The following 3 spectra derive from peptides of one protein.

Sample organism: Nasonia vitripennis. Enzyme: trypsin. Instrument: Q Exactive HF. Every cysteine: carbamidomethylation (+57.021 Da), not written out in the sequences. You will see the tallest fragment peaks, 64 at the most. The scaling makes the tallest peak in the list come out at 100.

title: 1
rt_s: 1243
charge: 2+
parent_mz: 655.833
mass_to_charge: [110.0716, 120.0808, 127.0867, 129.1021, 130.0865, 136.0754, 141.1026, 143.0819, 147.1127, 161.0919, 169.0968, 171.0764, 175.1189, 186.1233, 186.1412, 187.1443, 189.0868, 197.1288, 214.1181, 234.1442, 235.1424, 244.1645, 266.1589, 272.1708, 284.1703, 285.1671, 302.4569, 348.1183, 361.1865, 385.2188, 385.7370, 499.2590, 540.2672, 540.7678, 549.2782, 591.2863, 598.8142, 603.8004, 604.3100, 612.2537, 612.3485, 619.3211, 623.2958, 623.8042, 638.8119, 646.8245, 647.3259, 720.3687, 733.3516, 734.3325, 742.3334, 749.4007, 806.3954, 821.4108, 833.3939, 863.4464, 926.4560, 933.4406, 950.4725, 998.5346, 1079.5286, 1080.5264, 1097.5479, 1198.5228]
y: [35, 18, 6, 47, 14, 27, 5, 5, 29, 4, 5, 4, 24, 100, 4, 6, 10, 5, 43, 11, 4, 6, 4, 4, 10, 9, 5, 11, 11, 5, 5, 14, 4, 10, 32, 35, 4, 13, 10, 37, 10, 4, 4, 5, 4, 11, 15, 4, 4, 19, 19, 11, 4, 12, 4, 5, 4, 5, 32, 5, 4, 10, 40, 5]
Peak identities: 147.1127 = y1 +K, 284.1703 = y2 +H, 385.2188 = y3 +T, 499.2590 = y4 +N, 612.3485 = y5 +L, 749.4007 = y6 +H, 863.4464 = y7 +N, 950.4725 = y8 +S, 1097.5479 = y9 +F, 549.2782 = y9++, 598.8142 = y10++ +V, 214.1181 = b2 +NV, 361.1865 = b3 +F, 926.4560 = b8, 129.1021 = y1-H2O, 130.0865 = y1-NH3, 266.1589 = y2-H2O, 933.4406 = y8-NH3, 1079.5286 = y9-H2O, 1080.5264 = y9-NH3, 540.2672 = y9-H2O++, 540.7678 = y9-NH3++, 186.1233 = a2, 646.8245 = p-H2O++, 647.3259 = p-NH3++, 110.0716 = imm H, 120.0808 = imm F
Interpretation: NVFSNHLNTHK
Estimated probability: 0.99

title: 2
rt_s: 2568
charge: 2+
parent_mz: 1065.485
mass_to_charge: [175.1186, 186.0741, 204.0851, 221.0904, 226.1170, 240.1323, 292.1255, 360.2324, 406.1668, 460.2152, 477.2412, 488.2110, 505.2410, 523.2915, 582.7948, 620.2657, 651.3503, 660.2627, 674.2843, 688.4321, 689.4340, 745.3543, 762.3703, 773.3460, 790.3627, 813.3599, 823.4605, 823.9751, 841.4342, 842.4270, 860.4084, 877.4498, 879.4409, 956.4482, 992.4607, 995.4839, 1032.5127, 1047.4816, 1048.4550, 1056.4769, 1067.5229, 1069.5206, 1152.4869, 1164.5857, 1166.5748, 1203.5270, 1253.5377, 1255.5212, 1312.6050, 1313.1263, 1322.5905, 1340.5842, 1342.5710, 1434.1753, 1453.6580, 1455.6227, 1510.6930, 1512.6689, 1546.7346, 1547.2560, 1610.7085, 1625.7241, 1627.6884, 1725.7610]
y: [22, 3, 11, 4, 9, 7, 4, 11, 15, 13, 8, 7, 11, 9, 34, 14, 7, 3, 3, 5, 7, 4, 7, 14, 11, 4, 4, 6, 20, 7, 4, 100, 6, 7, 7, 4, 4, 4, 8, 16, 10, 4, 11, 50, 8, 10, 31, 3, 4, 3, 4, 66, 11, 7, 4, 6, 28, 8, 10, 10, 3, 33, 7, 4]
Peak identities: 175.1186 = y1 +R, 360.2324 = y3 +GK, 523.2915 = y4 +Y, 651.3503 = y5 +Q, 877.4498 = y7 +PE, 992.4607 = y8 +D, 1152.4869 = y9 +C, 1253.5377 = y10 +T, 1340.5842 = y11 +S, 1453.6580 = y12 +I, 1510.6930 = y13 +G, 1625.7241 = y14 +D, 813.3599 = y14++, 221.0904 = b2 +YG, 292.1255 = b3 +A, 406.1668 = b4 +N, 505.2410 = b5 +V, 620.2657 = b6 +D, 790.3627 = b8 +GI, 762.3703 = y6-H2O, 860.4084 = y7-NH3, 1322.5905 = y11-H2O, 488.2110 = b5-NH3, 660.2627 = b7-NH3, 773.3460 = b8-NH3, 477.2412 = a5, 1056.4769 = p-H2O++
Interpretation: YGANVDGISTCDPEQYGKR
Estimated probability: 0.99

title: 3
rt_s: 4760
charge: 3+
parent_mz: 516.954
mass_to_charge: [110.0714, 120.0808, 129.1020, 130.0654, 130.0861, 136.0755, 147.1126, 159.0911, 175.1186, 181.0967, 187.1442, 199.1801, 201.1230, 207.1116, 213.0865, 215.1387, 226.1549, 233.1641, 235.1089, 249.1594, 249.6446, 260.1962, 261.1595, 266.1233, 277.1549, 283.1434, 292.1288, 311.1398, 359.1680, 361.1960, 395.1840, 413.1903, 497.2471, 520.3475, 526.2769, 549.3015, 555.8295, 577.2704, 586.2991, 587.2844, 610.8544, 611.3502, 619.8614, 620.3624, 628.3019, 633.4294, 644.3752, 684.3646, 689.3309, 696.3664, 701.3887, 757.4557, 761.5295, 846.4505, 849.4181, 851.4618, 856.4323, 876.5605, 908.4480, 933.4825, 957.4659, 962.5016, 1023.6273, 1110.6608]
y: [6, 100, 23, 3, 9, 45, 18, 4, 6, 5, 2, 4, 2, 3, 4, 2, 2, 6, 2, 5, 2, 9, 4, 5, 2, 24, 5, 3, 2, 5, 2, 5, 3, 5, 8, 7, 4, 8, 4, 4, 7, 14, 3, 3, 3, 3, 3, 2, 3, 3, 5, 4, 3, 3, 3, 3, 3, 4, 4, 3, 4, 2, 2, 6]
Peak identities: 147.1126 = y1 +K, 260.1962 = y2 +I, 187.1442 = y3++ +I, 520.3475 = y4 +F, 633.4294 = y5 +L, 761.5295 = y6 +K, 876.5605 = y7 +D, 1023.6273 = y8 +F, 1110.6608 = y9 +S, 555.8295 = y9++, 619.8614 = y10++ +Q, 701.3887 = y11++ +Y, 311.1398 = b2 +FY, 129.1020 = y1-H2O, 130.0861 = y1-NH3, 610.8544 = y10-H2O++, 611.3502 = y10-NH3++, 283.1434 = a2, 207.1116 = internal SF-CO, 233.1641 = internal LF-CO, 235.1089 = internal SF, 261.1595 = internal LF, 292.1288 = internal YQ, 120.0808 = imm F, 136.0755 = imm Y, 620.3624 = y10++ iso1
Interpretation: FYQSFDKLFIIK
Estimated probability: 0.99
Probable co-eluting peptide: HQFIIPDFPGFTK/3 at m/z 516.27, with 266.1233 = b2, 413.1903 = b3, 526.2769 = b4, 549.3015 = y5, 908.4480 = y8

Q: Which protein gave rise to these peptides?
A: 1-phosphatidylinositol-5-phosphate 4-kinase (A0A7M7QKA1).

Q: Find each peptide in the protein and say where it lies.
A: FYQSFDKLFIIK (132-143), NVFSNHLNTHK (196-206), YGANVDGISTCDPEQYGKR (402-420).

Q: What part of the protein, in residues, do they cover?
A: 42 of 430 amino acid residues (10%).